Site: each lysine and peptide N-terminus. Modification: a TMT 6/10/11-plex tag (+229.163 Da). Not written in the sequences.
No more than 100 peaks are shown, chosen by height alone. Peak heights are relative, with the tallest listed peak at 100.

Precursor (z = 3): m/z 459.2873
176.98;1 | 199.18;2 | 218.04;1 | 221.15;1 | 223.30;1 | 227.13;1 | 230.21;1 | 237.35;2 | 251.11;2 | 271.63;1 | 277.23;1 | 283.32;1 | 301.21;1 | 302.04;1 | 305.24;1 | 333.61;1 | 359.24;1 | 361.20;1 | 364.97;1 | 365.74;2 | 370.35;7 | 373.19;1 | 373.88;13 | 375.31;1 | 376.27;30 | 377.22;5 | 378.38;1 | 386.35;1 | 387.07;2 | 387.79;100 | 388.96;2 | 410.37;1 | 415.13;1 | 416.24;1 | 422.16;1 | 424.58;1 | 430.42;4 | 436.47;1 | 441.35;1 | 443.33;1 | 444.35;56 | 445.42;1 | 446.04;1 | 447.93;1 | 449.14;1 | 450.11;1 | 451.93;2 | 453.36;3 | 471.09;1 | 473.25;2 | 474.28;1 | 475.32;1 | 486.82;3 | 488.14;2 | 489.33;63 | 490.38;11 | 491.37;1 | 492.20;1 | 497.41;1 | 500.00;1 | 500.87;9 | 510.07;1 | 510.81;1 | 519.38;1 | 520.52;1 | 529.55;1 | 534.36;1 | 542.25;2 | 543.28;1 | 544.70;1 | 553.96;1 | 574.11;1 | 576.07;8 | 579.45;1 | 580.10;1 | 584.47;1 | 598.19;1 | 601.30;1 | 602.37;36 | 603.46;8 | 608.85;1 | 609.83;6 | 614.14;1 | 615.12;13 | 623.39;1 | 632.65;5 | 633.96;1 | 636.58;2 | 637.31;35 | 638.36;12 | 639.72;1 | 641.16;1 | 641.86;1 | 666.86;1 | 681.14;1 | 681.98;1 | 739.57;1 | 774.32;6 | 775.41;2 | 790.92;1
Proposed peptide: FPYHLIK
Match probability: 0.99
Runners-up: nothing close
Chemical formula: C63[13C]8H108N12[15N]2O13; Theoretical neutral mass: 1374.8429 Da; Neutral mass: 1374.840 Da; Order not fixed by the main ion series: P2-Y3
Interpreted peaks: 387.79 is b4²⁺ | 489.33 is y2 | 444.35 is b5²⁺ | 602.37 is y3 | 637.31 is b3 | 376.27 is y1 | 638.36 is b3+i | 490.38 is y2+i | 500.87 is b6²⁺ | 603.46 is y3+i | 370.35 is y4²⁺ | 774.32 is b4 | 377.22 is b1 | 453.36 is precursor-H2O³⁺ | 775.41 is b4+i | 378.38 is b1+i

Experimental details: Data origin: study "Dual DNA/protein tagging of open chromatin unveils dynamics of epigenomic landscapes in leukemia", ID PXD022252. The material is from Homo sapiens. Experimental condition: material: nuclear lysate; extract: streptavidin enrichment of biotin-tagged chromatin proteins. Cleaved with trypsin. Instrument: LTQ Orbitrap; fragmentation: CID. The fragment scans are low resolution (about ±0.5 m/z).